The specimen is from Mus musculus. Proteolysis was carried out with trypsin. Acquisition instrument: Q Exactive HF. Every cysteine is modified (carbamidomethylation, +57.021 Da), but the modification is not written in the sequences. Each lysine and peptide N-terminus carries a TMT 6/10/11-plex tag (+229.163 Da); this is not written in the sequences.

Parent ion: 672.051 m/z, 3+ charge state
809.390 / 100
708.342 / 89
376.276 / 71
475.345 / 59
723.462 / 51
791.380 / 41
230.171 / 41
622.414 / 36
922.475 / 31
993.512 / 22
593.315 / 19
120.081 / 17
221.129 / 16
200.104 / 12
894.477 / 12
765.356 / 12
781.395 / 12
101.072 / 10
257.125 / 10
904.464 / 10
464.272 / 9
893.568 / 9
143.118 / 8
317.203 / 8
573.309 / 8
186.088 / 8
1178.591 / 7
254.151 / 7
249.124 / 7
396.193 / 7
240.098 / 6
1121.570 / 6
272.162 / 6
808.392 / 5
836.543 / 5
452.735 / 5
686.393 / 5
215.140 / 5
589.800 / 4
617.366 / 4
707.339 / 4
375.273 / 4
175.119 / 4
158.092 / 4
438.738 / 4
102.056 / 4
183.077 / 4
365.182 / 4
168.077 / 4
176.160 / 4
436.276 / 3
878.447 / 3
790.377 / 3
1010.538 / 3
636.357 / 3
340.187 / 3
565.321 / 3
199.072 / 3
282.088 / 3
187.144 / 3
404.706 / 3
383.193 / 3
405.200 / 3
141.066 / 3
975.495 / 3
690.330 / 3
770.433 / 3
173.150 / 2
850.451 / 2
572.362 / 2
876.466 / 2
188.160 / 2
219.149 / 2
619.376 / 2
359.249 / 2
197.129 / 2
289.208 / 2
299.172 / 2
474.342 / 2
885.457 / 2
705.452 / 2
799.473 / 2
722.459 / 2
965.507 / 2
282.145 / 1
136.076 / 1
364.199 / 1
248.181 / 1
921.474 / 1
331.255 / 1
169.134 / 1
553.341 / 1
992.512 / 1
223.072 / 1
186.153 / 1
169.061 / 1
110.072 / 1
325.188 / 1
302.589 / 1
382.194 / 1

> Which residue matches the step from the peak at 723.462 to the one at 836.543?
Gap: 113.081 | Match: leucine or isoleucine (L/I) | Residue mass: 113.084

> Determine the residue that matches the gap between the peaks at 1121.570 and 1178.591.
The gap comes to 57.021. The residue that fits is glycine (G), residue mass 57.021.

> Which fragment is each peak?
101.072 is imm Q, 102.056 is imm E, 120.081 is imm F, 158.092 is internal QG-CO, 186.088 is internal QG, 187.144 is internal TI-CO, 197.129 is internal TI-H2O, 200.104 is internal AQ, 215.140 is internal TI, 221.129 is internal TF-CO, 230.171 is cleaved tag, 249.124 is internal TF, 254.151 is internal GIT-H2O, 257.125 is internal AQG, 272.162 is internal GIT, 289.208 is a1, 299.172 is internal QGI, 317.203 is b1, 359.249 is y1-NH3, 376.276 is y1, 436.276 is a2, 464.272 is b2, 475.345 is y2, 565.321 is a3, 593.315 is b3, 622.414 is y3, 690.330 is b4-H2O, 705.452 is y4-H2O, 708.342 is b4, 723.462 is y4, 781.395 is a5, 791.380 is b5-H2O, 809.390 is b5, 836.543 is y5, 893.568 is y6, 894.477 is a6, 904.464 is b6-H2O, 922.475 is b6, 975.495 is b7-H2O, 993.512 is b7, 1121.570 is b8, 1178.591 is b9

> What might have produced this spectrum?
#1 SFEDTIAQGITFVK (prob. 99%)